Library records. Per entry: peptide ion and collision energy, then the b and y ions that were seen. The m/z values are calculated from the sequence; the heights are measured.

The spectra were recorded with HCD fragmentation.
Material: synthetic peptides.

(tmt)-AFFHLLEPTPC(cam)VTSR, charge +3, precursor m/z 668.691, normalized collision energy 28
366.7052 1000 [b4(2+)]
544.3105 910 [b7(2+)]
423.2472 800 [b5(2+)]
917.4509 630 [y8]
479.7892 370 [b6(2+)]
595.3442 250 [b3]
719.3505 230 [y6]
732.4031 190 [b4]
360.1789 160 [y6(2+)]
1046.4935 160 [y9]
459.2291 130 [y8(2+)]
1159.5776 120 [y10]
1087.6138 70 [b7]
592.8369 50 [b8(2+)]
845.4871 50 [b5]
643.3608 40 [b9(2+)]
820.3982 40 [y7]
448.2757 30 [b2]
958.5712 30 [b6]
175.1190 20 [y1]
301.2073 20 [b1]
363.1987 20 [y3]
462.2671 20 [y4]
1272.6616 20 [y11]
410.7027 10 [y7(2+)]
622.2977 10 [y5]

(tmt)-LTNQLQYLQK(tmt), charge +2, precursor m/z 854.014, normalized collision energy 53
343.2543 1000 [b1]
558.3448 570 [b3]
444.3019 510 [b2]
686.4034 460 [b4]
376.2757 330 [y1]
504.3343 120 [y2]
799.4875 90 [b5]
617.4184 60 [y3]
927.5461 60 [b6]
780.4817 30 [y4]

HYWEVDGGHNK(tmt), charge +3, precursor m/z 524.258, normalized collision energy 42
490.3187 1000 [y2]
376.2757 670 [y1]
301.1295 620 [b2]
314.1924 260 [y3(2+)]
371.2139 230 [y5(2+)]
856.4474 210 [y6]
741.4205 180 [y5]
428.7274 170 [y6(2+)]
616.2514 120 [b4]
627.3776 120 [y3]
487.2088 90 [b3]
478.2616 70 [y7(2+)]
542.7828 70 [y8(2+)]
1084.5585 60 [y8]
955.5159 50 [y7]

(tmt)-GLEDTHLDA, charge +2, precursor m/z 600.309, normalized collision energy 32
441.7296 1000 [b6(2+)]
555.7851 690 [b8(2+)]
745.3929 480 [b5]
644.3453 390 [b4]
498.2716 240 [b7(2+)]
882.4518 100 [b6]
455.2249 50 [y4]
529.3184 40 [b3]
205.0819 20 [y2]
318.1660 20 [y3]
400.2757 10 [b2]

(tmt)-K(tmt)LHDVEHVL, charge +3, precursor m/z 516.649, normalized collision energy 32
590.8582 1000 [b6(2+)]
659.3876 410 [b7(2+)]
476.8026 230 [b4(2+)]
526.3369 120 [b5(2+)]
231.1703 70 [y2]
368.2292 20 [y3]
419.2892 20 [b3(2+)]
1180.7090 20 [b6]
132.1019 10 [y1]
294.2177 10 [b1(2+)]

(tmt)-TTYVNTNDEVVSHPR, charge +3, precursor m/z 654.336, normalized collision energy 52
432.2656 1000 [b2]
595.3289 740 [b3]
272.1717 600 [y2]
331.2179 480 [b1]
175.1190 380 [y1]
694.3973 200 [b4]
496.2627 180 [y4]
409.2306 70 [y3]
808.4402 60 [b5]
823.4421 30 [y7]
205.1190 20 [y3(2+)]
248.6350 10 [y4(2+)]
938.4690 10 [y8]

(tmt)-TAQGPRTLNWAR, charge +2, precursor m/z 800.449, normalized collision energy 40
175.1190 1000 [y1]
331.2179 310 [b1]
402.2550 270 [b2]
530.3136 270 [b3]
587.3350 250 [b4]
1425.7800 250 [b11]
584.8354 140 [b9(2+)]
432.2354 100 [y3]
659.3624 100 [y5]
246.1561 90 [y2]
1168.6636 90 [b9]
713.3936 80 [b11(2+)]
760.4100 80 [y6]
1354.7429 80 [b10]
546.2783 70 [y4]
1269.6810 60 [y11]
677.8751 50 [b10(2+)]
684.3878 50 [b5]
635.3442 40 [y11(2+)]

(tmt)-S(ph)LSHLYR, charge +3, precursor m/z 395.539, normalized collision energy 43
175.1190 1000 [y1]
451.2664 750 [y3]
338.1823 600 [y2]
397.1686 170 [b1]
588.3253 150 [y4]
294.6663 120 [y4(2+)]
675.3573 70 [y5]